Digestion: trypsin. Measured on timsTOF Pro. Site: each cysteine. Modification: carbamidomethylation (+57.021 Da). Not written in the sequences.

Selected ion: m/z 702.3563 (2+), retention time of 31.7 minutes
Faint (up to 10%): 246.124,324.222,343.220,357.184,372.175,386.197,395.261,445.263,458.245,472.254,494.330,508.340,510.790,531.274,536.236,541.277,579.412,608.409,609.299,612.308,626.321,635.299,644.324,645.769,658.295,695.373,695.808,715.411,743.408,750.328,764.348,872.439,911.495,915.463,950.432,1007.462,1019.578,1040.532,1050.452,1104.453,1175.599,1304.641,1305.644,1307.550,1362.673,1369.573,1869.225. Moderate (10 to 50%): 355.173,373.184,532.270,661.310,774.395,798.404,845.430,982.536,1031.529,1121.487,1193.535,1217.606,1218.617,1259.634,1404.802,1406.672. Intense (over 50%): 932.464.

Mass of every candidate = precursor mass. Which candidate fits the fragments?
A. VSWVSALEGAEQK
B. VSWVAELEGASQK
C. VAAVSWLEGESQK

Answer: A

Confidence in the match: 99%
Annotated peaks: 932.464 [y9], 1031.529 [y10], 774.395 [y7], 845.430 [y8], 1218.617 [y11 13C], 661.310 [y6], 1217.606 [y11], 532.270 [y5], 355.173 [b3-H2O], 373.184 [b3], 386.197 [y3-H2O], 612.308 [b6-H2O], 472.254 [b4], 743.408 [b7], 541.277 [b5-H2O], 872.439 [b8], 1304.641 [y12], 715.411 [a7]